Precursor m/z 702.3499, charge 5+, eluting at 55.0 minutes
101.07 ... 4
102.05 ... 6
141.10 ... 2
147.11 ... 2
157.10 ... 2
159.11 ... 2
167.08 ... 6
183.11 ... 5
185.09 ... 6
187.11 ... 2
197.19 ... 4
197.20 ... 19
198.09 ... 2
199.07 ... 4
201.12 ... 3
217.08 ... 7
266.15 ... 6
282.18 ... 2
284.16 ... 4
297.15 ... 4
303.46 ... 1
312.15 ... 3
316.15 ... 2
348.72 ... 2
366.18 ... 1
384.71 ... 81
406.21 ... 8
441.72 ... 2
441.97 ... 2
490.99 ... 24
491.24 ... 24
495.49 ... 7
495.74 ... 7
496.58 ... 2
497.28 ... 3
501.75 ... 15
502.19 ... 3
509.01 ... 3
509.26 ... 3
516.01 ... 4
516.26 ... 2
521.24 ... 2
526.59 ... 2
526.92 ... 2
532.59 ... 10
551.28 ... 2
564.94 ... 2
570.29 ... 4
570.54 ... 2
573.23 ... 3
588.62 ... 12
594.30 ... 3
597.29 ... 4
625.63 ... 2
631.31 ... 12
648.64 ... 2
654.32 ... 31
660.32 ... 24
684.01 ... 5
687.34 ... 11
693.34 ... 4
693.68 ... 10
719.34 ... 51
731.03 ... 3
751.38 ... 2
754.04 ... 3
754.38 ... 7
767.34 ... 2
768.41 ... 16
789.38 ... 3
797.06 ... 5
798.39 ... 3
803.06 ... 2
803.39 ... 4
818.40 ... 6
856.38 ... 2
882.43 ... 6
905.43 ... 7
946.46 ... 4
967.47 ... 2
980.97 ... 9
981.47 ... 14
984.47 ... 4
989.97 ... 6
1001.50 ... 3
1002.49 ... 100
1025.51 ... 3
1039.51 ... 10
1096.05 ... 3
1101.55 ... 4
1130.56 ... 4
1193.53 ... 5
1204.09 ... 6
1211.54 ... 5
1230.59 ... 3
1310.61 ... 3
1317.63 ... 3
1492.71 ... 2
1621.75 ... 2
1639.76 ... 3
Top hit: RRVSGPDPKPGSNC(+57.02)SPAQSVLSEVPSVPTN(+0.98)GMAK - very high, 99%
Calculated monoisotopic mass: 3506.7246 Da
Error: -3.3 ppm
Matched intensity: 70%
From protein: Ubiquitin-like modifier-activating enzyme 1 (UBA1, P22314)
Precursor neutral mass: 3506.713 Da
Order not shown by the fragments: R1-D7, P8-K9, P10-S15, P28-T29, G31-A33
Fragment matches:
147.11: y1 +K
406.21: y4 +GMA
521.24: y5 +N(+0.98)
719.34: y7 +PT
818.40: y8 +V
905.43: y9 +S
1002.49: y10 +P
501.75: y10++
1101.55: y11 +V
551.28: y11++
1230.59: y12 +E
1317.63: y13 +S
768.41: b7
384.71: b7++
497.28: b9++ +PK
798.39: b15++
532.59: b15+++
564.94: b16+++ +P
882.43: b17++ +A
588.62: b17+++
946.46: b18++ +Q
631.31: b18+++
989.97: b19++ +S
660.32: b19+++
1039.51: b20++ +V
693.34: b20+++
1096.05: b21++ +L
731.03: b21+++
1204.09: b23++ +SE
803.06: b23+++
201.12: y2-NH3
984.47: y10-H2O
751.38: b7-NH3
789.38: b15-H2O++
980.97: b19-H2O++
981.47: b19-NH3++
1130.56: b22-H2O++
157.10: internal SP-CO
159.11: internal VS-CO
167.08: internal SP-H2O
185.09: internal SP
187.11: internal VS
199.07: internal SE-H2O
217.08: internal SE
266.15: internal VPS-H2O
284.16: internal VPS
297.15: internal PAQ
316.15: internal SEV
502.19: internal PTN(+0.98)GM
573.23: internal PTN(+0.98)GMA
597.29: internal PSVPTN(+0.98)
101.07: imm Q
102.05: imm E
693.68: b20+++ isotope
803.39: b23+++ isotope

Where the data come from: The sample is from Homo sapiens. Recorded for this sample: strain: HEK293; material: cells; method: SILAC labelling; fraction: 04. The digesting enzyme was trypsin. Fragmentation used: HCD.